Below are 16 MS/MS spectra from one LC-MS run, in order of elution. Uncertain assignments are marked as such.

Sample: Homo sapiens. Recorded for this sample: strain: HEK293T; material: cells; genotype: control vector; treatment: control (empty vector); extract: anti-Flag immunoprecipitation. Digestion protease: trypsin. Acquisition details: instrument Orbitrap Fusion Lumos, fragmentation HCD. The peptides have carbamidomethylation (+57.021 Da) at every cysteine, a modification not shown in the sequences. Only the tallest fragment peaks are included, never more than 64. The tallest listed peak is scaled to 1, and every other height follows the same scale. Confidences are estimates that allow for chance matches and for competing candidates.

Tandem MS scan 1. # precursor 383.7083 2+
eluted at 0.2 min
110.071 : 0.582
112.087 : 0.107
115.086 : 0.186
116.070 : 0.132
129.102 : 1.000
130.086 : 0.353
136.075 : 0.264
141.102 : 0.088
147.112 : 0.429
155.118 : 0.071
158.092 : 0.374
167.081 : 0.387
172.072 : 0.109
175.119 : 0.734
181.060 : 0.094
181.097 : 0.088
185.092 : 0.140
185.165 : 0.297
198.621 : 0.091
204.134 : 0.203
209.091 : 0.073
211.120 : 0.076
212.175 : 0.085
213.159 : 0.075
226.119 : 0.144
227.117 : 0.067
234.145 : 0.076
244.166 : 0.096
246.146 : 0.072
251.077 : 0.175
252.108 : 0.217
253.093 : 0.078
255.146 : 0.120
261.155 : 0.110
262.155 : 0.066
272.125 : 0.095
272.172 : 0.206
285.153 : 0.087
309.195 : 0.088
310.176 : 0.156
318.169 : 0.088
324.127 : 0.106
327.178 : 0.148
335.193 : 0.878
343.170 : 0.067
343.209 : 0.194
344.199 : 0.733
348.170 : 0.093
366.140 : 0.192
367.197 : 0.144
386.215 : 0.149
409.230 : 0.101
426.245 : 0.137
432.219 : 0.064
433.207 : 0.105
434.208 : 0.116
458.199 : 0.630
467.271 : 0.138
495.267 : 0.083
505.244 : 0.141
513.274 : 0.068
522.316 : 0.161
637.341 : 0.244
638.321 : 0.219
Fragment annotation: 147.112 is y1 +K, 204.134 is y2 +G, 367.197 is y3 +Y, 638.321 is y6 +AAE, 129.102 is y1-H2O, 130.086 is y1-NH3, 136.075 is immonium Y
Call: KAAEYGK
Confidence in the match: fairly high, 90%
Close rivals: none
Mods: none
Formula: C34H55N9O11
Intensity explained: 20%
Backbone bonds with an ion: 4 of 6
Protein's organism: Homo sapiens
Observed mass: 765.402 Da

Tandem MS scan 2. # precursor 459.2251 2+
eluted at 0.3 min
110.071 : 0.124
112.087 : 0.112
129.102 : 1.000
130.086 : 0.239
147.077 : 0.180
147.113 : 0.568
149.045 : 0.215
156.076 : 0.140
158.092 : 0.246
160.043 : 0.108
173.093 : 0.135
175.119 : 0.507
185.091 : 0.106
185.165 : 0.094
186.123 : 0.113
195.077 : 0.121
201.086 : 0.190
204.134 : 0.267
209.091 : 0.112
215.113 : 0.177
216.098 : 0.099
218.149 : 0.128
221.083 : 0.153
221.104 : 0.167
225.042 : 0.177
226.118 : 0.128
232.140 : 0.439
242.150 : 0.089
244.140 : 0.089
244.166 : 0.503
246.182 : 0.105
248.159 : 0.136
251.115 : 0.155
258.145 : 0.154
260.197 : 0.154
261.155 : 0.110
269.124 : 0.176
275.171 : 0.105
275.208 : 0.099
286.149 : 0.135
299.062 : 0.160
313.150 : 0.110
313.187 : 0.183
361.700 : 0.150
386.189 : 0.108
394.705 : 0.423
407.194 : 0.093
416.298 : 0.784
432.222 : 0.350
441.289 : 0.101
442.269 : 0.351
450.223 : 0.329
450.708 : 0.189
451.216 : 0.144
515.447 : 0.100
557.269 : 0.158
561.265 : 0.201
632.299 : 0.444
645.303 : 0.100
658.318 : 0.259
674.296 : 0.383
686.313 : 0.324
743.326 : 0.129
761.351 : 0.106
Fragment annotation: no assignments
Call: no confident match
Observed mass: 916.436 Da

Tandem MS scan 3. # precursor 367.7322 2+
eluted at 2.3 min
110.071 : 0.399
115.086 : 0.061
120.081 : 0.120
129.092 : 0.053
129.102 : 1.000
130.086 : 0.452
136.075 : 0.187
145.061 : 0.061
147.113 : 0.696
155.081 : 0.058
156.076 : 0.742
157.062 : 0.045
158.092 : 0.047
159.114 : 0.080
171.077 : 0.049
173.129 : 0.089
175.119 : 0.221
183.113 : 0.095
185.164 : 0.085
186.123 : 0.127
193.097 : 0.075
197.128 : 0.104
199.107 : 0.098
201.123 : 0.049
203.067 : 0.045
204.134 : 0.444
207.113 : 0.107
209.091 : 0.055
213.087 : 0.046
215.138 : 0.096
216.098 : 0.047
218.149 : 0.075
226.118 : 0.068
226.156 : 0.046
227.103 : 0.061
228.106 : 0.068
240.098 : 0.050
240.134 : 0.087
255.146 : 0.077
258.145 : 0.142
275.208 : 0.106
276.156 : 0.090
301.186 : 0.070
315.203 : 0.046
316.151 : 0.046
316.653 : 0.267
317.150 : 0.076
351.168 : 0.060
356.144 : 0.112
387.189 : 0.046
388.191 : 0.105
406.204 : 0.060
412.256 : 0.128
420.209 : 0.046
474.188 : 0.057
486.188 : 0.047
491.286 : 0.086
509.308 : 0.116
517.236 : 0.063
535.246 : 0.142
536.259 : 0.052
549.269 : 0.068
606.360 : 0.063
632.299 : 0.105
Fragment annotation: 147.113 is y1 +K, 218.149 is y2 +A, 315.203 is y3 +P, 412.256 is y4 +P, 509.308 is y5 +P, 606.360 is y6 +P, 226.156 is b2 +KP, 129.102 is y1-H2O, 130.086 is y1-NH3, 201.123 is y2-NH3
Call: KPPPPAK
Confidence in the match: high, 99%
Close rivals: none
Mods: none
Formula: C35H59N9O8
Intensity explained: 31%
Backbone bonds with an ion: 6 of 6
Protein's organism: Homo sapiens
Observed mass: 733.450 Da

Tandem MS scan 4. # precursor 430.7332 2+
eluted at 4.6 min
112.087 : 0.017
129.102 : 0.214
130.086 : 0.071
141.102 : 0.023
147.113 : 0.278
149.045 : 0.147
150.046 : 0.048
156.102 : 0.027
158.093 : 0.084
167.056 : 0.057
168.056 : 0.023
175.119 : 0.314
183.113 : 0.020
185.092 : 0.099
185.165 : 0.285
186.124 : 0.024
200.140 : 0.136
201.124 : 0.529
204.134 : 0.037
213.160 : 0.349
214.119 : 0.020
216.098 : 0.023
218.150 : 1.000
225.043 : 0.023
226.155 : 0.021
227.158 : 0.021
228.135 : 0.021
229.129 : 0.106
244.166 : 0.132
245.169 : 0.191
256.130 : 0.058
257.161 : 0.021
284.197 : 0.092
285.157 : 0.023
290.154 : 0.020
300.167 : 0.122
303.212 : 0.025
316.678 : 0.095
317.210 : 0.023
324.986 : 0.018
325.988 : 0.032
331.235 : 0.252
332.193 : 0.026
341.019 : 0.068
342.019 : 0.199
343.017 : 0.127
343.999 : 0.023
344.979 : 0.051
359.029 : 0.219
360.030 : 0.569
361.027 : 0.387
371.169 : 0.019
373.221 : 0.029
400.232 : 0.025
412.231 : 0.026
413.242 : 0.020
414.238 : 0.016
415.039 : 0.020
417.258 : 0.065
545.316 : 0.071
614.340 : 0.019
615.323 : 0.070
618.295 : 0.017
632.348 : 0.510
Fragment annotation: no assignments
Call: no reliable match
Observed mass: 859.452 Da

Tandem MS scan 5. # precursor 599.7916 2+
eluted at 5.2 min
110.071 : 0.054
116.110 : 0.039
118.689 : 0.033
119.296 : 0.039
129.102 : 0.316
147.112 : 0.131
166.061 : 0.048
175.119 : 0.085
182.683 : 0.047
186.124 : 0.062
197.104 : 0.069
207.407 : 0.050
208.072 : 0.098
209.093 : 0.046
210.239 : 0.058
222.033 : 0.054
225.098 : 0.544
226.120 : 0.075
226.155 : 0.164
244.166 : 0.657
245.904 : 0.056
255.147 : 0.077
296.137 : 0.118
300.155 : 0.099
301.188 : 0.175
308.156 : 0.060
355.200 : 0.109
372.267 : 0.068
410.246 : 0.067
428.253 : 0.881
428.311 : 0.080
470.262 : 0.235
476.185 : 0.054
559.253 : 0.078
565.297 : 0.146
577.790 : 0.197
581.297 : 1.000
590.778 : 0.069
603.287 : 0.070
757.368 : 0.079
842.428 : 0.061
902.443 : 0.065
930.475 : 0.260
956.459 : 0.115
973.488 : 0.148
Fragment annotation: no assignments
Call: none found
Observed mass: 1197.569 Da

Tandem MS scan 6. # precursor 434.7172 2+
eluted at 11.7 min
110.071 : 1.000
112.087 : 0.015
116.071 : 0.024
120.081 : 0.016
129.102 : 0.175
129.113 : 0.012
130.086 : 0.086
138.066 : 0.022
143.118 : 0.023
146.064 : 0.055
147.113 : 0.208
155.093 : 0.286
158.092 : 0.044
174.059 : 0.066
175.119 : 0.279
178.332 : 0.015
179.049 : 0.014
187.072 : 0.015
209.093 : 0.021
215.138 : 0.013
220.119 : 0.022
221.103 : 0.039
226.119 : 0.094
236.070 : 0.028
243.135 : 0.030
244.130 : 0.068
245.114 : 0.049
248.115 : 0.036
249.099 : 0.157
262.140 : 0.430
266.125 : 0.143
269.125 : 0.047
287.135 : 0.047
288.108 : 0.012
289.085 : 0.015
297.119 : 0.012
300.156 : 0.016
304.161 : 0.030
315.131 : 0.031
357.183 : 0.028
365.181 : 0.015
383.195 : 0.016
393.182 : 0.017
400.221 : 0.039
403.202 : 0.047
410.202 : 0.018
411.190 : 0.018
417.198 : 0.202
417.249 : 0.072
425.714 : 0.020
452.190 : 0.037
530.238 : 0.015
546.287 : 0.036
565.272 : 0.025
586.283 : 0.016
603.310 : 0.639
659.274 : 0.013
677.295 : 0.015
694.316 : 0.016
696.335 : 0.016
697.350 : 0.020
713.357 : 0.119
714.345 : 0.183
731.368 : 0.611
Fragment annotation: 175.119 is y1 +R, 304.161 is y2 +E, 417.249 is y3 +L, 546.287 is y4 +E, 603.310 is y5 +G, 731.368 is y6 +Q, 266.125 is b2 +HQ, 452.190 is b4 +GE, 565.272 is b5 +L, 694.316 is b6 +E, 158.092 is y1-NH3, 287.135 is y2-NH3, 400.221 is y3-NH3, 586.283 is y5-NH3, 713.357 is y6-H2O, 714.345 is y6-NH3, 357.183 is y6-H2O++, 248.115 is b2-H2O, 249.099 is b2-NH3, 677.295 is b6-NH3, 425.714 is precursor-H2O++, 187.072 is internal GE, 215.138 is internal EL-CO, 243.135 is internal EL, 297.119 is internal QGE-H2O, 300.156 is internal GEL, 315.131 is internal QGE, 110.071 is immonium H, 112.087 is immonium R-NH3, 129.113 is immonium R
Call: HQGELER
Confidence in the match: high, 99%
Close rivals: none
Mods: none
Formula: C35H57N13O13
Intensity explained: 63%
Backbone bonds with an ion: 6 of 6
Observed mass: 867.420 Da

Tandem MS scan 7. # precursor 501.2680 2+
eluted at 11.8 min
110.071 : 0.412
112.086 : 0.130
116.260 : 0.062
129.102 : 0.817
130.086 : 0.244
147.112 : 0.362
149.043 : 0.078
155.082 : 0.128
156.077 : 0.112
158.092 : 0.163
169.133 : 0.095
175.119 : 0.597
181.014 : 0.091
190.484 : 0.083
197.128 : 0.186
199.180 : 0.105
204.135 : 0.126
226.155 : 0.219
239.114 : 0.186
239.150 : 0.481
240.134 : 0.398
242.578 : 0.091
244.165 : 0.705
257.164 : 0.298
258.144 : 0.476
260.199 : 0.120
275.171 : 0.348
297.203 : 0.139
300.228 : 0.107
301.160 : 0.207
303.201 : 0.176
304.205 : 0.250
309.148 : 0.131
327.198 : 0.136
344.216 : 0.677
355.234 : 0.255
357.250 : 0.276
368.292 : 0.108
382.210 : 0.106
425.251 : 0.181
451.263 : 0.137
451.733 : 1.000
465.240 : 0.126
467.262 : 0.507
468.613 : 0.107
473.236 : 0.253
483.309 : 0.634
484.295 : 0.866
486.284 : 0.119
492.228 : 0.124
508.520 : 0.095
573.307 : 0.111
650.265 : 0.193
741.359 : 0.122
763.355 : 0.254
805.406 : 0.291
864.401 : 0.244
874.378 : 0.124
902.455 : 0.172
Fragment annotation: no assignments
Call: unknown
Observed mass: 1000.521 Da

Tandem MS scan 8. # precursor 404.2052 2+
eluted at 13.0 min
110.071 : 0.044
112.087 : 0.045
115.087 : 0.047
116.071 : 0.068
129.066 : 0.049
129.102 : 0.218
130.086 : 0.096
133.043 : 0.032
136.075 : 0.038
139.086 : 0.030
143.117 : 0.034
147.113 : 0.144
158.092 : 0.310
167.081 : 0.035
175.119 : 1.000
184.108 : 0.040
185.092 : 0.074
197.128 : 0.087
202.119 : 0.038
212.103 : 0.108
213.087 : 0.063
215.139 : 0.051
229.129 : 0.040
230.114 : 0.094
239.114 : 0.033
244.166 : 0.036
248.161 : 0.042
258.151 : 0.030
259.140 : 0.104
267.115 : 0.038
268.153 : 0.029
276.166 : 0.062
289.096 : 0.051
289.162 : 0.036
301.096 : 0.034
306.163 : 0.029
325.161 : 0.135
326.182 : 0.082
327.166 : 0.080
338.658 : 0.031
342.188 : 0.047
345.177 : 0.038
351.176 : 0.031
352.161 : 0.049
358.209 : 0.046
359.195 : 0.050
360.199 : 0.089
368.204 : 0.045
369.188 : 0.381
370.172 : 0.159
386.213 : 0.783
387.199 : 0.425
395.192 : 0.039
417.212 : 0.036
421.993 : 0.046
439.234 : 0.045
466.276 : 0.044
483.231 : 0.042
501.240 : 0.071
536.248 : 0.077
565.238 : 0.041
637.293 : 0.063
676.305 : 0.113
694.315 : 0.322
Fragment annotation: 147.113 is y1 +K, 248.161 is y2 +T, 536.248 is y4 +CQ, 637.293 is y5 +T, 694.315 is y6 +G, 129.102 is y1-H2O, 130.086 is y1-NH3, 358.209 is y3-H2O, 359.195 is y3-NH3, 676.305 is y6-H2O, 338.658 is y6-H2O++, 143.117 is a2, 244.166 is a3, 133.043 is immonium C(cam)
Call: IGTCQTK
Confidence in the match: fairly high, 90%
Close rivals: none
Mods: only the fixed ones
Formula: C32H58N10O12S
Intensity explained: 19%
Backbone bonds with an ion: 5 of 6
Observed mass: 806.396 Da

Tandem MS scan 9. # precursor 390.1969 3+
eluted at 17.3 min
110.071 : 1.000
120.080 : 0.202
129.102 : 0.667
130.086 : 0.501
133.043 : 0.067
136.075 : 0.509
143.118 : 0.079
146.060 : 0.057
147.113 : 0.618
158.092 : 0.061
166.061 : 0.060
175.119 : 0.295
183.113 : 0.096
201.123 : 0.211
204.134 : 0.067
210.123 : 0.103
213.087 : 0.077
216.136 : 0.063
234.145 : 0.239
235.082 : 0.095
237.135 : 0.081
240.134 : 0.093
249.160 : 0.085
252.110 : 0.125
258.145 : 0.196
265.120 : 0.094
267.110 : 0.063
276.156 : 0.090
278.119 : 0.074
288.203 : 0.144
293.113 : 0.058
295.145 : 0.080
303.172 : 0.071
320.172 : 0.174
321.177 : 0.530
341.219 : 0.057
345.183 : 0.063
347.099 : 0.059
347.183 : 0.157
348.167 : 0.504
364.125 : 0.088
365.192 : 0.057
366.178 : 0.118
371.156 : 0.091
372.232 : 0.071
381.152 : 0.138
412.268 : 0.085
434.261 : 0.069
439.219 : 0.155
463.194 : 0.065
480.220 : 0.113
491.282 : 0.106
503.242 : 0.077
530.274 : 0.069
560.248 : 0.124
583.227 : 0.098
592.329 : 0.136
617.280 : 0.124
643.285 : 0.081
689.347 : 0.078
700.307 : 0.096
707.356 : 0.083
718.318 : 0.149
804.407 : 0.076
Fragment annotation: no assignments
Call: unassigned
Observed mass: 1167.569 Da
A peptide near this m/z would explain some peaks: QVHPDTGISSK (3+, m/z 390.20): 147.113 is y1, 234.145 is y2, 321.177 is y3, 365.192 is b3, 434.261 is y4, 491.282 is y5, 592.329 is y6, 707.356 is y7, 804.407 is y8

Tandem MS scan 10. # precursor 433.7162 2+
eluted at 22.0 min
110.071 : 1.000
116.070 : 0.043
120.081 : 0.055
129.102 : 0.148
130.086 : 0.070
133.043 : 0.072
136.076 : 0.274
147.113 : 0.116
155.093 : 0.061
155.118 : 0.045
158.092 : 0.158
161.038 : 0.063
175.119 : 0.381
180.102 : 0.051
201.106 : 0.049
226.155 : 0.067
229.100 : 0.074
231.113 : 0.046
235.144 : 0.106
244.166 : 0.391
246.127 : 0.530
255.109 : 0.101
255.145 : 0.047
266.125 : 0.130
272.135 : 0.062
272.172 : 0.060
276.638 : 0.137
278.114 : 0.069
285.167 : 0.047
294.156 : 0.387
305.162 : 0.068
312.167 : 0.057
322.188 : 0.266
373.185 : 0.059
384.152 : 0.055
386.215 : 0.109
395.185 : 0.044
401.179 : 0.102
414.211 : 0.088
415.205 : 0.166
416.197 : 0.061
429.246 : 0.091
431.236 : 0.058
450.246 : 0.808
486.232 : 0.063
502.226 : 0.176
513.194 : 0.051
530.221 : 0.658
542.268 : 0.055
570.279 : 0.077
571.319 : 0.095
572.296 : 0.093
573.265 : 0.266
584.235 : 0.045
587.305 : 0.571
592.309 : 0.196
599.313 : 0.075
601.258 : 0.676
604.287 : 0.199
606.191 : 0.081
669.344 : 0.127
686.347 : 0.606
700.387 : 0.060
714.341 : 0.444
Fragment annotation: no assignments
Call: no confident match
Observed mass: 865.418 Da

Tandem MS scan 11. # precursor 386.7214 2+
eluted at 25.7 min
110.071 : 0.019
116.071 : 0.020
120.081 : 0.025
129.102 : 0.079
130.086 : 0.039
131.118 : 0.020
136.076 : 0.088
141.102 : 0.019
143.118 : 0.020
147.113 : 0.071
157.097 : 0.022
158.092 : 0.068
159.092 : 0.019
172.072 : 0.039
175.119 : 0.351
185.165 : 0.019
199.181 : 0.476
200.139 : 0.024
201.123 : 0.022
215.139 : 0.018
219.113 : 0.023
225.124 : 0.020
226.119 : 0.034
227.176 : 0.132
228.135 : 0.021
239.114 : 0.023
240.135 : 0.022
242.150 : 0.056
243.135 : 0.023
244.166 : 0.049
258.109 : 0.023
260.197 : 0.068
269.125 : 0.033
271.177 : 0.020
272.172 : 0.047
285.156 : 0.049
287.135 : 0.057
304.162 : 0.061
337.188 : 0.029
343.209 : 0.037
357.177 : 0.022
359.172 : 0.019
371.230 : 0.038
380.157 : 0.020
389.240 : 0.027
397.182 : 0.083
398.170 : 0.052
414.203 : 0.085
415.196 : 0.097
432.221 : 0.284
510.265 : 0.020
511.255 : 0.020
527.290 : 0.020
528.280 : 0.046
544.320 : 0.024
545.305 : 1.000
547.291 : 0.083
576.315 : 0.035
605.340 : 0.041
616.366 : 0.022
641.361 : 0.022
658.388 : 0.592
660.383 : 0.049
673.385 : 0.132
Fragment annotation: no assignments
Call: none found
Observed mass: 771.428 Da

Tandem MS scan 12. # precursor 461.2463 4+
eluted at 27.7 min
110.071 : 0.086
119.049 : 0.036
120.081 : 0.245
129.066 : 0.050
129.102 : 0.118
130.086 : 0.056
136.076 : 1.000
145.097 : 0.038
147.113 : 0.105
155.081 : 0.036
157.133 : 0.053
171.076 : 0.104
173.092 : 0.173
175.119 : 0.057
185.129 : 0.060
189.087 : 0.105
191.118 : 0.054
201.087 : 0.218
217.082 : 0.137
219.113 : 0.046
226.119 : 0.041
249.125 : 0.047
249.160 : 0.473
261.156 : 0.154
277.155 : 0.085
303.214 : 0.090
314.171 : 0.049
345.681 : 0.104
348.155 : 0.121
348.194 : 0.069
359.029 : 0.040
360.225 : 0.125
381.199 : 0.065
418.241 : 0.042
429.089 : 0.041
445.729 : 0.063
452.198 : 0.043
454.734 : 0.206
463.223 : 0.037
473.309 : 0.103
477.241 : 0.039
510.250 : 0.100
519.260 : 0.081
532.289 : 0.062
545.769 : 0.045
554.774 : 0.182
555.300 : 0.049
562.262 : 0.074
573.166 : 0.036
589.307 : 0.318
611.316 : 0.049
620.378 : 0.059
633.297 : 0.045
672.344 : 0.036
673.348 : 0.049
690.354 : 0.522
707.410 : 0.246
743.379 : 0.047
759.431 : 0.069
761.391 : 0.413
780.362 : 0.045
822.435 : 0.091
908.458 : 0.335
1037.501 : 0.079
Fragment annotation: 175.119 is y1 +R, 418.241 is y4 +VGS, 555.300 is y5 +H, 477.241 is b4, 463.223 is y9-NH3++, 110.071 is immonium H
Call: IPHEPVINSSNVHVGSR
Confidence in the match: low, 45%
Close rivals: none
Observed mass: 1840.956 Da

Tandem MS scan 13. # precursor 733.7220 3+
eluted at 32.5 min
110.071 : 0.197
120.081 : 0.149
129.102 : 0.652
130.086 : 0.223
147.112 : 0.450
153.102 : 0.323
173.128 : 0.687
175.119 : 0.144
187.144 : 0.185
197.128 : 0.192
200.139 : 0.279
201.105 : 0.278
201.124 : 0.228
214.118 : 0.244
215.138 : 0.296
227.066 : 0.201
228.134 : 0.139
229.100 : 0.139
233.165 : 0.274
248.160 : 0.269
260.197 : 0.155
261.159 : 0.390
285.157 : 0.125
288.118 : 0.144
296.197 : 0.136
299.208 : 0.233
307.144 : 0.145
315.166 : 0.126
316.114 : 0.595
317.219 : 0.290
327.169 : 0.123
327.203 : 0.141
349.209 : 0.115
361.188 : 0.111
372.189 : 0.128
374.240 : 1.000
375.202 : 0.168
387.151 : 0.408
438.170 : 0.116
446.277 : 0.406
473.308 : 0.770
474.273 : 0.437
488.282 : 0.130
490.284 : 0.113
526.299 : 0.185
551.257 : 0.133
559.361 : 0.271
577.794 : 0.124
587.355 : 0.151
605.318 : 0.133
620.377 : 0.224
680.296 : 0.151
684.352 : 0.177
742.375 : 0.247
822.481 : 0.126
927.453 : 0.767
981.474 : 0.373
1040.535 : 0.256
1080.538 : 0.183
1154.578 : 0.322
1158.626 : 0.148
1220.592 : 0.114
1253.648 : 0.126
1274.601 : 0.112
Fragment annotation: no assignments
Call: no reliable match
Observed mass: 2198.144 Da

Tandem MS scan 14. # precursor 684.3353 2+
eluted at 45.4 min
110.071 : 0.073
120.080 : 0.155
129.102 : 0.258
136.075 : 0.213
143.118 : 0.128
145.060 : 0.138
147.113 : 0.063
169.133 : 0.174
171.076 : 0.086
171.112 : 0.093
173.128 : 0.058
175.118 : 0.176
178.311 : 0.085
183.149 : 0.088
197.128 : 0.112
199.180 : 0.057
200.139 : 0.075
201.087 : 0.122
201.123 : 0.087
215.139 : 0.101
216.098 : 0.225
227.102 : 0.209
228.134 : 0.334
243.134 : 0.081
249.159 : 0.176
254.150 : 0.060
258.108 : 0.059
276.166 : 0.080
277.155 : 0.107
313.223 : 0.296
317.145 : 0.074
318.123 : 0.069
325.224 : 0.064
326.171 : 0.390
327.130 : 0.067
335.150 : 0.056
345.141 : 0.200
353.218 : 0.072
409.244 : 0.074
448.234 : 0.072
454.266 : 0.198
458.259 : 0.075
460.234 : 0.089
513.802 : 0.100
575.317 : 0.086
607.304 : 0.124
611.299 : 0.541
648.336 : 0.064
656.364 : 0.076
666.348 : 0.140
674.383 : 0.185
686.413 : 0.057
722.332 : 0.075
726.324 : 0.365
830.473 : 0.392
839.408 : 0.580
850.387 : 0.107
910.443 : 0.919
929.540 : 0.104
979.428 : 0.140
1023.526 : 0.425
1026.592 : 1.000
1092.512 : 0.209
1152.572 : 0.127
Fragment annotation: 175.118 is y1 +R, 335.150 is y2 +C, 448.234 is y3 +L, 611.299 is y4 +Y, 726.324 is y5 +D, 839.408 is y6 +L, 910.443 is y7 +A, 1023.526 is y8 +L, 1152.572 is y9 +E, 145.060 is b2 +SG, 216.098 is b3 +A, 345.141 is b4 +E, 318.123 is y2-NH3, 327.130 is b4-H2O, 317.145 is a4, 258.108 is internal GAE, 136.075 is immonium Y
Call: SGAELALDYLCR
Confidence in the match: high, 99%
Close rivals: none
Mods: only the fixed ones
Formula: C58H94N16O20S
Intensity explained: 38%
Backbone bonds with an ion: 10 of 11
Protein's organism: Homo sapiens
Observed mass: 1366.656 Da
Apparently also in the isolation window: YLLEQDFPGMR (2+, m/z 684.83): 277.155 is b2, 460.234 is y4, 607.304 is y5, 722.332 is y6, 850.387 is y7, 979.428 is y8, 1092.512 is y9

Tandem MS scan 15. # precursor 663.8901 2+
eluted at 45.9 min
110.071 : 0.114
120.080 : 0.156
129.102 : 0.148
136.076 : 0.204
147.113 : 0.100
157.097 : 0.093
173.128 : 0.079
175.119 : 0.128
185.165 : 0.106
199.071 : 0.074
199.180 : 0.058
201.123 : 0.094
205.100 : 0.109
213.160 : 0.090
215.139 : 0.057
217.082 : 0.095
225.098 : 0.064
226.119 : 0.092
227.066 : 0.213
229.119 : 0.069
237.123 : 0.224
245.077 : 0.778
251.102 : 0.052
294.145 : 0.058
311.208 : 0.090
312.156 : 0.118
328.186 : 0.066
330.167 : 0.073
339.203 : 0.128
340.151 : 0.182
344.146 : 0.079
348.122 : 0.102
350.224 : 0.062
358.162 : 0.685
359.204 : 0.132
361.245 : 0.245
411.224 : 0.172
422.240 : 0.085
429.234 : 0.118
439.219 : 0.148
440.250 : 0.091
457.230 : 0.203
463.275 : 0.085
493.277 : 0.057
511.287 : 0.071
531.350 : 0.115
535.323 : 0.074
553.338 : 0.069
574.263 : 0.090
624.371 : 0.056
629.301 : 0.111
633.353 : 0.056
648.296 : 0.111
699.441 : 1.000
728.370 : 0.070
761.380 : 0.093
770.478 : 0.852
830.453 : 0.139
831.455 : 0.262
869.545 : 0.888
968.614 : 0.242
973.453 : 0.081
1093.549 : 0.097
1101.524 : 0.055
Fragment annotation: no assignments
Call: none found
Observed mass: 1325.766 Da

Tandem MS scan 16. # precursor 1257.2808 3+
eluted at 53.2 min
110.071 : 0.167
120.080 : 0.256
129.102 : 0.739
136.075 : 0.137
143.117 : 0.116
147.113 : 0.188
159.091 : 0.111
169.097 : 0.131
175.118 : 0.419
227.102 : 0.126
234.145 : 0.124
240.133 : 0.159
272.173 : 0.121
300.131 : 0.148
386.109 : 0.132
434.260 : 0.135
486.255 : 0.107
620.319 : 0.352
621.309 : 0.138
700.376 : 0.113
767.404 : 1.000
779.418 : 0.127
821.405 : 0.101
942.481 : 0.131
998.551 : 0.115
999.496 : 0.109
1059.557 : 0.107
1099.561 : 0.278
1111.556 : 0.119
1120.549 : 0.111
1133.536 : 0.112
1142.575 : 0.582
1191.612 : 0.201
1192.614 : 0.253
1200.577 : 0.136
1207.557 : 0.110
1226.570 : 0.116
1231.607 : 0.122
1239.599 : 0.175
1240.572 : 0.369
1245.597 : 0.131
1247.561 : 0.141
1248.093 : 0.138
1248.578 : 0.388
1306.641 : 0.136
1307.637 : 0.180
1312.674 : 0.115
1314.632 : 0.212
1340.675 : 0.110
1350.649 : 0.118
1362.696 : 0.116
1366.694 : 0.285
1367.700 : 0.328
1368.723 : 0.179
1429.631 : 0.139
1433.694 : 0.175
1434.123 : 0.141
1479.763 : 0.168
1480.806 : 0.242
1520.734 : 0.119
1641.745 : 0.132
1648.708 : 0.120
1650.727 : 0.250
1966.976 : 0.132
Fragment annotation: 147.113 is y1 +K, 234.145 is y2 +S, 434.260 is y4 +LS, 620.319 is y6 +AD, 1099.561 is y10, 486.255 is b4, 700.376 is b6 +LT, 1314.632 is b11, 129.102 is y1-H2O, 1111.556 is b10-NH3, 110.071 is immonium H, 159.091 is immonium W
Call: KIEDLTELEGWEELEDNEKEQITQHIADLSSK
Confidence in the match: fairly high, 90%
Close rivals: none
Mods: none
Formula: C162H257N41O62
Intensity explained: 21%
Backbone bonds with an ion: 8 of 31
Protein's organism: Homo sapiens
Observed mass: 3768.821 Da